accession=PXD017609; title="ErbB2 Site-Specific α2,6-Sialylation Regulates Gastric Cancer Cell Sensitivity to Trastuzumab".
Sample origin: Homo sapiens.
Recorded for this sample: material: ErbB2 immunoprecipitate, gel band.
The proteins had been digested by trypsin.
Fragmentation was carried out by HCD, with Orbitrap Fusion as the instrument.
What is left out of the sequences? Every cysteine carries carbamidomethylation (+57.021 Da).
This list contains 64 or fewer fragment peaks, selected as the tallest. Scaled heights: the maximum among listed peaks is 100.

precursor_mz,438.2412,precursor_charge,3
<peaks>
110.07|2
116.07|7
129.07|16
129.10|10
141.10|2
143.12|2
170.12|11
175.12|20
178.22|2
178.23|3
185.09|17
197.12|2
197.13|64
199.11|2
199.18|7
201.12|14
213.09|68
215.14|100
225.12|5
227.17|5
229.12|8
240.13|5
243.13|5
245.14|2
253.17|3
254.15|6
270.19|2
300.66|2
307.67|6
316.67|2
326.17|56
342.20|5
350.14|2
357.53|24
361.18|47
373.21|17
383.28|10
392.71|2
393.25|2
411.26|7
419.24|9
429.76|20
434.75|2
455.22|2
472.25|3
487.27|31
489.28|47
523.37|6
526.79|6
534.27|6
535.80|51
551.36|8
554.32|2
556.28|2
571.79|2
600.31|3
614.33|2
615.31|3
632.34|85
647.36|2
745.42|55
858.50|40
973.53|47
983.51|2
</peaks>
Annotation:
y1 175.12
y3 361.18
y4 489.28
y4 2+ 245.14
y5 632.34
y5 2+ 316.67
y6 745.42
y6 2+ 373.21
y7 858.50
y7 2+ 429.76
y8 973.53
y8 2+ 487.27
y9 2+ 535.80
y9 3+ 357.53
b2 243.13
y4-NH3 472.25
y5-H2O 614.33
y5-NH3 615.31
y5-H2O 2+ 307.67
y9-H2O 2+ 526.79
b2-H2O 225.12
a2 215.14
internal PD-CO 185.09
internal LL-CO 199.18
internal DL-CO 201.12
internal PD 213.09
internal LL 227.17
internal DL 229.12
internal IPD 326.17
internal DLL 342.20
Call: EIPDLLE[+14.0157]KGER
ID confidence: high
Mass error: -1.3 ppm
Bond coverage: 8 of 10
Precursor neutral mass: 1311.702 Da